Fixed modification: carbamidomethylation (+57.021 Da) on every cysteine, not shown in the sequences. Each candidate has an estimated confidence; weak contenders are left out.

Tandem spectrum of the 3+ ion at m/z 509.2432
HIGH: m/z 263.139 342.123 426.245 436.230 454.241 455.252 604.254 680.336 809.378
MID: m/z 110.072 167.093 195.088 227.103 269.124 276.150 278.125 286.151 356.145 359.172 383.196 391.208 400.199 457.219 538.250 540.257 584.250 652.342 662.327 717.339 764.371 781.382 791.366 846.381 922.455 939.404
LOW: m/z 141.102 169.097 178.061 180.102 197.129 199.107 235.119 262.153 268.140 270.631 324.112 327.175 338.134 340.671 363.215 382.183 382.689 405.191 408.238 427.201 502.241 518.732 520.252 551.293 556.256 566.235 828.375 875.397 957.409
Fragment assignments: 263.14: y2 +PF, 400.20: y3 +H, 457.22: y4 +G, 604.25: y5 +M(ox), 717.34: y6 +L, 359.17: y6 2+, 846.38: y7 +E, 286.15: b2 +ER, 454.24: b4 +PA, 551.29: b5 +P, 276.15: b5 2+, 680.34: b6 +E, 340.67: b6 2+, 809.38: b7 +E, 405.19: b7 2+, 922.46: b8 +L, 540.26: y5-CH4SO, 327.18: y6-CH4SO 2+, 828.38: y7-H2O, 957.41: y8-H2O, 268.14: b2-H2O, 269.12: b2-NH3, 436.23: b4-H2O, 662.33: b6-H2O, 791.37: b7-H2O, 426.25: a4, 652.34: a6, 781.38: a7, 141.10: internal-PA-CO, 167.09: internal-GH-CO, 169.10: internal-PA, 195.09: internal-GH, 199.11: internal-PE-CO, 227.10: internal-PE, 235.12: internal-HP, 338.13: internal-PEE-H2O, 342.12: internal-M(ox)GH, 356.15: internal-PEE, 110.07: imm(H)
First choice: ERPAPEELM(ox)GHPF
Match probability: 99%
Other possibilities: none close
PTMs: oxidation on M9
Calculated monoisotopic mass: 1524.7031 Da
Precursor mass error: +3.0 ppm
Intensity explained: 83%
Measured neutral mass: 1524.708 Da

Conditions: The sample was taken from Homo sapiens. How were the ions fragmented? By HCD.